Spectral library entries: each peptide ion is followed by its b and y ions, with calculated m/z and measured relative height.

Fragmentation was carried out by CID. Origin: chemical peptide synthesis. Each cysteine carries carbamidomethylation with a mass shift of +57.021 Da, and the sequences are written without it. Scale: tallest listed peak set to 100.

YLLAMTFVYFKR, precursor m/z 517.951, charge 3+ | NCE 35
175.119=1 <y_1>
225.645=1 <y_3^2+>
277.155=14 <b_2>
303.214=1 <y_2>
307.176=1 <y_4^2+>
390.239=9 <b_3>
430.245=1 <y_6^2+>
450.282=1 <y_3>
461.276=4 <b_4>
480.769=2 <y_7^2+>
546.289=6 <y_8^2+>
581.807=10 <y_9^2+>
592.316=1 <b_5>
613.346=1 <y_4>
638.350=100 <y_10^2+>
689.367=1 <b_11^2+>
693.364=1 <b_6>
694.892=6 <y_11^2+>
712.414=1 <y_5>
840.432=1 <b_7>
859.482=1 <y_6>
939.501=1 <b_8>
960.530=1 <y_7>
1091.571=1 <y_8>
1102.564=1 <b_9>

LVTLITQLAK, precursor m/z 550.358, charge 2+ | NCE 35
213.160=20 <b_2>
218.150=4 <y_2>
280.674=1 <y_5^2+>
314.207=9 <b_3>
331.234=5 <y_3>
337.216=1 <y_6^2+>
393.758=1 <y_7^2+>
427.292=10 <b_4>
444.282=17 <y_8^2+>
459.293=12 <y_4>
493.816=1 <y_9^2+>
540.376=15 <b_5>
560.340=32 <y_5>
641.423=8 <b_6>
673.424=38 <y_6>
769.482=4 <b_7>
786.508=16 <y_7>
882.566=8 <b_8>
887.556=100 <y_8>
953.603=11 <b_9>
986.624=1 <y_9>

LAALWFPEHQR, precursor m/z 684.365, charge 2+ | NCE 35
256.166=13 <b_3>
303.178=3 <y_2>
369.250=4 <b_4>
440.236=8 <y_3>
500.243=9 <y_7^2+>
533.279=1 <b_9^2+>
555.329=17 <b_5>
556.785=19 <y_8^2+>
569.279=4 <y_4>
592.304=25 <y_9^2+>
627.823=7 <y_10^2+>
666.332=100 <y_5>
702.397=16 <b_6>
799.450=1 <b_7>
813.400=80 <y_6>
928.493=3 <b_8>
999.480=62 <y_7>
1065.552=8 <b_9>
1112.564=4 <y_8>
1183.601=2 <y_9>
1193.610=4 <b_10>

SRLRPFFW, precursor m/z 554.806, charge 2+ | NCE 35
205.097=48 <y_1>
244.140=7 <b_2>
257.166=2 <b_4^2+>
352.166=83 <y_2>
357.224=17 <b_3>
379.227=10 <b_6^2+>
433.240=2 <y_6^2+>
452.761=48 <b_7^2+>
499.234=2 <y_3>
511.290=7 <y_7^2+>
513.326=28 <b_4>
596.287=23 <y_4>
610.378=1 <b_5>
752.388=12 <y_5>
757.447=79 <b_6>
865.472=24 <y_6>
904.515=100 <b_7>

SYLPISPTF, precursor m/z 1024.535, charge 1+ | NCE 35
364.187=11 <y_3>
451.219=13 <y_4>
461.239=1 <b_4>
564.303=1 <y_5>
574.324=1 <b_5>
661.356=100 <y_6>
758.408=1 <b_7>
774.440=19 <y_7>
859.456=6 <b_8>
937.503=1 <y_8>